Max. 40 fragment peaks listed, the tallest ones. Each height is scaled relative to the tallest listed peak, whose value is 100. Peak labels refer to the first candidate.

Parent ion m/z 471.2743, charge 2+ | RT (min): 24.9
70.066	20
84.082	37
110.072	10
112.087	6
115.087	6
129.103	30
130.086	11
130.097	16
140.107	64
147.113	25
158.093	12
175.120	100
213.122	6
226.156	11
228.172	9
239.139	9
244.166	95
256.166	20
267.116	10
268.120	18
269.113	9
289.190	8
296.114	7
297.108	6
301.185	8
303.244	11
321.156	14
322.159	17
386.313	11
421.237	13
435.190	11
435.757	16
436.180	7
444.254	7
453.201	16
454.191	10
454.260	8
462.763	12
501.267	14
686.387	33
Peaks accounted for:
m/z 147.11: y1+
m/z 289.19: y3+
m/z 501.27: y5+
m/z 686.39: y7+
m/z 435.76: y8++
m/z 256.17: b2+
m/z 129.10: y1-H2O+
m/z 130.09: y1-NH3+
m/z 239.14: b2-NH3+
m/z 228.17: a2+
m/z 462.76: precursor-NH3++
m/z 70.07: immonium P
m/z 84.08: immonium K-NH3
Possible identities:
1) AK[Propionyl]GKPDAAK, probable, 90%
Formula: C41H72N12O13
Theoretical neutral mass: 940.5342 Da
Mass error: -0.1 ppm
Explained intensity: 33%
Backbone bonds with an ion: 5 of 8
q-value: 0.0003
Measured neutral mass: 940.534 Da
Stretches of unproven order: G3-K4, P5-D6

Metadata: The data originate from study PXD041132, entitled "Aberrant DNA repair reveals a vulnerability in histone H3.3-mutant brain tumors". The sample material stems from Homo sapiens. Digestion of the proteins employed trypsin. The spectra come from Q Exactive HF, and fragmentation was by HCD.